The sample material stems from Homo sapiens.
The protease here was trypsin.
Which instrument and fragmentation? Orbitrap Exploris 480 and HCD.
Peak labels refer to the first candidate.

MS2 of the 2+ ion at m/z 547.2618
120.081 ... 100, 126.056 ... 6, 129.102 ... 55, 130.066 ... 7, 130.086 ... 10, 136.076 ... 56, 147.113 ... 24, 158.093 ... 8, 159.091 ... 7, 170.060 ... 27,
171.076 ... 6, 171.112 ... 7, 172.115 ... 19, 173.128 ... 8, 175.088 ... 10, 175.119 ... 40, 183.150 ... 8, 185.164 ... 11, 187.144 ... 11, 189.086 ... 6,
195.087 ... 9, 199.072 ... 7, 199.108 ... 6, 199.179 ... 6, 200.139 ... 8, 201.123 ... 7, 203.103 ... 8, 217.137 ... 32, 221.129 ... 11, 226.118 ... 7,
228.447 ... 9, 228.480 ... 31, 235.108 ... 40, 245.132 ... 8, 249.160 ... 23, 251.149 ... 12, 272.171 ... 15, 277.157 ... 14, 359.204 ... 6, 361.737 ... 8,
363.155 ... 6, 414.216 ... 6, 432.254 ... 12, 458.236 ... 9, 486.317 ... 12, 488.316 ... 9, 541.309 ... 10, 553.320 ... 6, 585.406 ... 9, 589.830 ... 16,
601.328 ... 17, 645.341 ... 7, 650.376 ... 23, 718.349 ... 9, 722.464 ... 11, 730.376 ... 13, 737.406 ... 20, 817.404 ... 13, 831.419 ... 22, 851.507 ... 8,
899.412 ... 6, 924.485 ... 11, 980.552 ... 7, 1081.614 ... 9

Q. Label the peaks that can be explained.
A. 175.119 = y1 +R, 272.171 = y2 +P, 601.328 = y5 +DTI, 730.376 = y6 +E, 831.419 = y7 +T, 158.093 = y1-NH3, 235.108 = a2, 120.081 = F immonium

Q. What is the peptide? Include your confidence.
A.
1) DFTEDTIPR	secure, 99%

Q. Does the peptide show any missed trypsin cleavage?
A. No missed sites.

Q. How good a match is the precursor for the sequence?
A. We calculate m/z 547.2617, so the error is +0.3 ppm.

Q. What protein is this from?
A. Isoform 2 of Methyl-CpG-binding domain protein 4 (MBD4, O95243-2), residues 392 to 400.

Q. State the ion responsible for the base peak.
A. m/z 120.081 is labelled F immonium, which refers to the immonium ion of phenylalanine.